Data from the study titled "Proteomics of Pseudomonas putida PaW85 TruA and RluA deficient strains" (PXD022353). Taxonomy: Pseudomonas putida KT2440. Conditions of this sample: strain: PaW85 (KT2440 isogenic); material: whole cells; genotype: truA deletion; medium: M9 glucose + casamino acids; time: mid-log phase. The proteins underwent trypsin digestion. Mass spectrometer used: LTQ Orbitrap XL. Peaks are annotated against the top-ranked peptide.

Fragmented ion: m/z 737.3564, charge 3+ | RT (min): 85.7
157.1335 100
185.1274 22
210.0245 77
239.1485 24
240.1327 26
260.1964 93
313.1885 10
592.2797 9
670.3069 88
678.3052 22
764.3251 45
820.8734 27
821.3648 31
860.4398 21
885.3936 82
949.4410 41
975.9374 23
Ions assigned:
y2	260.1964
y7	860.4398
y10²⁺	592.2797
y12²⁺	678.3052
y14²⁺	764.3251
y15²⁺	820.8734
y16²⁺	885.3936
y17²⁺	949.4410
b2	185.1274
b3	313.1885
b18²⁺	975.9374
a2	157.1335
Candidates:
  AIQKELGDGDEGHNEVEELK (90%)
Elemental formula: C92H148N26O37 | Calculated mass: 2209.0499 Da | Mass error: -1.1 ppm | Share of listed intensity explained: 67% | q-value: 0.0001 | From protein: Lon protease (lon-II, Q88KI8) | Taxon: Pseudomonas putida | Neutral mass: 2209.047 Da | Order not shown by the fragments: A1-I2, G7-D8, G9-D10, E11-H13, N14-E18, L19-K20